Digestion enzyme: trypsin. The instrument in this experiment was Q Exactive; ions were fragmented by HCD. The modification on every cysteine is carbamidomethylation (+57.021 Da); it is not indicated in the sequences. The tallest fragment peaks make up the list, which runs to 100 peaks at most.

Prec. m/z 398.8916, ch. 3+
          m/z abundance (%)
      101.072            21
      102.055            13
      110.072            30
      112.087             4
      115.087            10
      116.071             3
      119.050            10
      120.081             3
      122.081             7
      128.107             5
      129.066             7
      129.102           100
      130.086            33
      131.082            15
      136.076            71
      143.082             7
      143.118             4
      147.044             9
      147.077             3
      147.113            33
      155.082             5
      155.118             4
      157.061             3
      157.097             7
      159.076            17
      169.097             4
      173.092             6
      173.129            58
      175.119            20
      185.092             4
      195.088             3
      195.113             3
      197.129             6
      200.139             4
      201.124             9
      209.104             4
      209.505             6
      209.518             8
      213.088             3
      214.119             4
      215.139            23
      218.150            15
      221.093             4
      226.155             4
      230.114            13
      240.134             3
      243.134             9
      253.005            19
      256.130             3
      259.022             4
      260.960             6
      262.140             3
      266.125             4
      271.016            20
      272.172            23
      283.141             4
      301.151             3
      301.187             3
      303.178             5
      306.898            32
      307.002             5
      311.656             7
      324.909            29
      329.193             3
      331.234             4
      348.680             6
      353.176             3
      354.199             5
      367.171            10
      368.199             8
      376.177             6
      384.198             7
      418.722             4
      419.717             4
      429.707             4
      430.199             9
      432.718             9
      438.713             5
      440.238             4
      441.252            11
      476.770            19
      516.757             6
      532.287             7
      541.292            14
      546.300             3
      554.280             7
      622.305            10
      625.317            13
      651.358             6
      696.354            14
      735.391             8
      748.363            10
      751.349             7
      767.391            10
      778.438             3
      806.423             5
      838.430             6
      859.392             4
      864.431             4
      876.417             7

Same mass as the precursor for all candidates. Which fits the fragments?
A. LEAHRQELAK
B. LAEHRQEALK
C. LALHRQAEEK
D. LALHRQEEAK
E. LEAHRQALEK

Answer: A
In terms of matched b and y ions, the counts are 11 for A, 8 for B, 2 for C, 3 for D and 8 for E.

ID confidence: 0.99
Ion assignments: 101.072 [imm(Q)]; 102.055 [imm(E)]; 110.072 [imm(H)]; 112.087 [imm(R-NH3)]; 129.102 [y1-H2O]; 130.086 [y1-NH3]; 147.113 [y1]; 200.139 [y2-H2O]; 201.124 [y2-NH3]; 215.139 [a2]; 218.150 [y2]; 243.134 [b2]; 331.234 [y3]; 368.199 [b6++]; 432.718 [b7++]; 441.252 [y7++]; 476.770 [y8++]; 532.287 [y9-H2O++]; 541.292 [y9++]; 735.391 [b6]; 864.431 [b7]